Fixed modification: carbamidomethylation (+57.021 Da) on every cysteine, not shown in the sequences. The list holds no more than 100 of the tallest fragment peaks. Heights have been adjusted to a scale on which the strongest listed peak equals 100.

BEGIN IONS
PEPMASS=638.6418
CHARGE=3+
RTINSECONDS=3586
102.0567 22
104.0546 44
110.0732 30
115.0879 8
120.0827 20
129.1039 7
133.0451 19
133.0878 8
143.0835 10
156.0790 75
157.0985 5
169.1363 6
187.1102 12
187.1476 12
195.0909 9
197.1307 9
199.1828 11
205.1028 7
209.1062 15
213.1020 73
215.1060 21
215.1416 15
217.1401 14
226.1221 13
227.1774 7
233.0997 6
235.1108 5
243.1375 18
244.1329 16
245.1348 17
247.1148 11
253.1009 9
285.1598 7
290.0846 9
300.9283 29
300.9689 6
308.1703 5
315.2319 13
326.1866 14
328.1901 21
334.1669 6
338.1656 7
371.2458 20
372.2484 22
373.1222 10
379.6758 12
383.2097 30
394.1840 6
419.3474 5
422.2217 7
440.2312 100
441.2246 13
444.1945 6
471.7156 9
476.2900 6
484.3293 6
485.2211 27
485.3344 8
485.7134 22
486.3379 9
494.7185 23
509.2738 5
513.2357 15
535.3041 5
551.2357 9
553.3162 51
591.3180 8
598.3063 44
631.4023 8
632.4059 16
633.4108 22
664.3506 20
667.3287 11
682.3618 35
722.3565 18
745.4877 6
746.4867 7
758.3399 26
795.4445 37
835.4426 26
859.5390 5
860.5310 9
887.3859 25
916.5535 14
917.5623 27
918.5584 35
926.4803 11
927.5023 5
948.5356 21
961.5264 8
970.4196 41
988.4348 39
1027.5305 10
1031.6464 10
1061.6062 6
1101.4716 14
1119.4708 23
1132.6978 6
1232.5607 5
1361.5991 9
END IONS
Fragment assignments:
* 102.0567 = E immonium
* 104.0546 = M immonium
* 110.0732 = H immonium
* 120.0827 = F immonium
* 133.0451 = C(cam) immonium
* 156.0790 = y1
* 195.0909 = y2-18
* 205.1028 = internal-TM-28
* 209.1062 = b2
* 213.1020 = y2
* 215.1416 = internal-EL-28
* 217.1401 = internal-ML-28
* 233.0997 = internal-TM
* 243.1375 = internal-EL
* 245.1348 = internal-ML
* 285.1598 = internal-GGLG
* 290.0846 = internal-CE
* 326.1866 = y3
* 338.1656 = b3-18
* 379.6758 = b6^2
* 383.2097 = y4
* 440.2312 = y5
* 444.1945 = b7^2
* 485.2211 = b4
* 485.7134 = b8-18^2
* 494.7185 = b8^2
* 551.2357 = b9-18^2
* 553.3162 = y6
* 598.3063 = b5
* 664.3506 = y7-18
* 682.3618 = y7
* 758.3399 = b6
* 795.4445 = y8
* 887.3859 = b7
* 926.4803 = y9
* 970.4196 = b8-18
* 988.4348 = b8
* 1027.5305 = y10
* 1101.4716 = b9-18
* 1119.4708 = b9
* 1232.5607 = b10
* 1361.5991 = b11
Rank 1: HAFELCETMLELGGLGH (99%)
PTMs: only the fixed ones | Molecular formula: C83H128N22O26S2 | Theoretical neutral mass: 1912.8812 Da | Intensity explained: 61% | Backbone bonds with an ion: 14 of 16 | Observed mass: 1912.904 Da | Peptide ends: one end was not made by the enzyme

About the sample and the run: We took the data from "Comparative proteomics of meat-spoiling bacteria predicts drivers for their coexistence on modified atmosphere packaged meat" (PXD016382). Experimental condition: material: bacterial cells; medium: meat simulation medium; time: exponential growth phase. Enzyme used for proteolysis: trypsin. MS instrument: Q Exactive HF-X | fragmentation: HCD.